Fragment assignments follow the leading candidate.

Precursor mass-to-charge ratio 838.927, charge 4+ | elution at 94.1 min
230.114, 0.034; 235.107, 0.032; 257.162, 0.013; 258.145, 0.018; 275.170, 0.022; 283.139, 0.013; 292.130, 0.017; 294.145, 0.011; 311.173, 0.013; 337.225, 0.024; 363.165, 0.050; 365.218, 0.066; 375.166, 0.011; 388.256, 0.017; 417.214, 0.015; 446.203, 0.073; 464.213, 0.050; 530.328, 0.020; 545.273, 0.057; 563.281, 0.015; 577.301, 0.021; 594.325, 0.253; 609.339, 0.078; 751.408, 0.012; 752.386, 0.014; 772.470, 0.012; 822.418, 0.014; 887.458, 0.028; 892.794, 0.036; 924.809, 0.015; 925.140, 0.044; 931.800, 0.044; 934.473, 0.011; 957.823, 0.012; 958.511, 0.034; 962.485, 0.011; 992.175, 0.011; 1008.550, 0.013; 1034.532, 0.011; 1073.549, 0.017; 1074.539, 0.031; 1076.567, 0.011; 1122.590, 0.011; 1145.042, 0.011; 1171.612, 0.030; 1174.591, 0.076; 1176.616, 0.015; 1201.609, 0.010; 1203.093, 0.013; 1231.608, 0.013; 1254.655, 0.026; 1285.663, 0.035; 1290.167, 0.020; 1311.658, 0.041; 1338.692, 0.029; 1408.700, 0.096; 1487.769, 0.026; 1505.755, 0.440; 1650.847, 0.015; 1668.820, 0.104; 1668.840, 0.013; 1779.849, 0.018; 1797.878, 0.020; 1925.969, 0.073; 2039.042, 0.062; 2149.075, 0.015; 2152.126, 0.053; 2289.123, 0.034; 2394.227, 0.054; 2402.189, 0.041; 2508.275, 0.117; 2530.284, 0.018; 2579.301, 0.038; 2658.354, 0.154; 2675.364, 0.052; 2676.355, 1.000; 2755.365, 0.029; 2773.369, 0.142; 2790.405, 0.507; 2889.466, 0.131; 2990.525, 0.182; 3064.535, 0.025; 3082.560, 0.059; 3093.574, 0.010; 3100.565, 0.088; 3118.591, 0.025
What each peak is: 275.170 is y2, 388.256 is y3, 530.328 is y5, 958.511 is y9, 1073.549 is y10, 1174.591 is y11, 1311.658 is y12, 1408.700 is y13, 1505.755 is y14, 1668.820 is y15, 1797.878 is y16, 1925.969 is y17, 2039.042 is y18, 2152.126 is y19, 1076.567 is y19++, 2394.227 is y21, 2508.275 is y22, 1254.655 is y22++, 2579.301 is y23, 1290.167 is y23++, 2676.355 is y24, 1338.692 is y24++, 892.794 is y24+++, 2790.405 is y25, 2889.466 is y26, 2990.525 is y27, 3118.591 is y28, 235.107 is b2, 363.165 is b3, 464.213 is b4, 563.281 is b5, 257.162 is y2-H2O, 258.145 is y2-NH3, 1487.769 is y14-H2O, 1779.849 is y16-H2O, 2658.354 is y24-H2O, 2773.369 is y25-NH3, 3100.565 is y28-H2O, 446.203 is b4-H2O, 545.273 is b5-H2O, 230.114 is internal QT, 283.139 is internal NPA, 292.130 is internal YQ, 311.173 is internal VNP
What it could be: {"AYQTVNPANNQLIKEYPPHTDADIEAALQK": 0.99}
Modified residues: none | Share of listed intensity explained: 77% | Order not shown by the fragments: A1-Y2, N10-Q11, A22-E25, Q29-K30

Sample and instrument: Organism(s): Salmonella enterica subsp. enterica serovar Typhimurium str. 14028S. The study examines how Salmonella Typhimurium adapts its proteome to growth outside the host, combining nutrient-rich (LB) or minimal (PCN) medium with growth temperatures from 8 °C to 37 °C. Whole-cell lysates of wild-type cultures at late-log phase were analysed by label-free quantification, with three biological replicates per condition. Each lower temperature was compared with 37 °C in the same medium. Experimental condition: strain: 14028s (NCTC 12023); genotype: wild type; material: whole cell lysate; treatment: growth temperature 20 °C; medium: LB medium. Enzyme used for proteolysis: trypsin. Note that the instrument was Q Exactive.